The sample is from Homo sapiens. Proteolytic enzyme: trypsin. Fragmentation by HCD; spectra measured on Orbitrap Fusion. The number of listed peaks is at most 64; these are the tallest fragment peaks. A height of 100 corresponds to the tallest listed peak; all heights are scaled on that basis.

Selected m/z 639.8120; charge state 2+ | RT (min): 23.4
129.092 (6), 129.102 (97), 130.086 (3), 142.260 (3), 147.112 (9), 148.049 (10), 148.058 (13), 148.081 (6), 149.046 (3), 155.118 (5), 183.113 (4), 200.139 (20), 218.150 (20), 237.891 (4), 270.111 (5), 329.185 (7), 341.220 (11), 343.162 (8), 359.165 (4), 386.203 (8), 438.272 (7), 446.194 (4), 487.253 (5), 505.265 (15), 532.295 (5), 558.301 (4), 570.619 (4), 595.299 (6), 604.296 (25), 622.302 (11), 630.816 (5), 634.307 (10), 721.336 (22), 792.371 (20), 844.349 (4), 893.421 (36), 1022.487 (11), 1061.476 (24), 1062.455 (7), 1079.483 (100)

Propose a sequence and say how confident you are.
AKGETASEGTEAK
Assignment confidence: very strong

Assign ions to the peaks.
y1-H2O+ 129.10; y1-NH3+ 130.09; y1+ 147.11; b2-NH3+ 183.11; b2+ 200.14; y2+ 218.15; y3-H2O+ 329.19; b4+ 386.20; b5+ 487.25; y5+ 505.27; y12++ 604.30; y6+ 634.31; y7+ 721.34; y8+ 792.37; y9+ 893.42; b11+ 1061.48; y11-NH3+ 1062.46; y11+ 1079.48

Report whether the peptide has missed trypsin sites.
1 found, after K2.

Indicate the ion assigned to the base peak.
m/z 1079.483 is labelled y11+, which refers to the last 11 residues (GETASEGTEAK), charge 1+.